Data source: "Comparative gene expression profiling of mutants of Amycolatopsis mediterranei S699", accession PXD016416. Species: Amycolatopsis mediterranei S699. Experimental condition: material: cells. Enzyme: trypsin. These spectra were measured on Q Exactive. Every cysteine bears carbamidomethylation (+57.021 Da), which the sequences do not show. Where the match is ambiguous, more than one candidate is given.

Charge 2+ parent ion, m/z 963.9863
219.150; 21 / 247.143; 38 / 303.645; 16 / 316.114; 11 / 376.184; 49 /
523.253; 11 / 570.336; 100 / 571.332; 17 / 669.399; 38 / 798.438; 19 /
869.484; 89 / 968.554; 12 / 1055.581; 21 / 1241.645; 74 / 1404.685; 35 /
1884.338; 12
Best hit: FVEFYGESVAEVPLANR
ID confidence: high
Mods: none
Precursor mass error: +3.0 ppm
Species: Amycolatopsis mediterranei
Neutral mass: 1925.958 Da
Residues whose order the peaks leave open: F1-V2, G6-E7, P13-R17
Matched peaks:
219.150; 21 <a2> / 247.143; 38 <b2> / 303.645; 16 <unassigned> / 316.114; 11 <unassigned> / 376.184; 49 <b3> /
523.253; 11 <b4> / 570.336; 100 <y5> / 571.332; 17 <unassigned> / 669.399; 38 <y6> / 798.438; 19 <y7> /
869.484; 89 <y8> / 968.554; 12 <y9> / 1055.581; 21 <y10> / 1241.645; 74 <y12> / 1404.685; 35 <y13> /
1884.338; 12 <unassigned>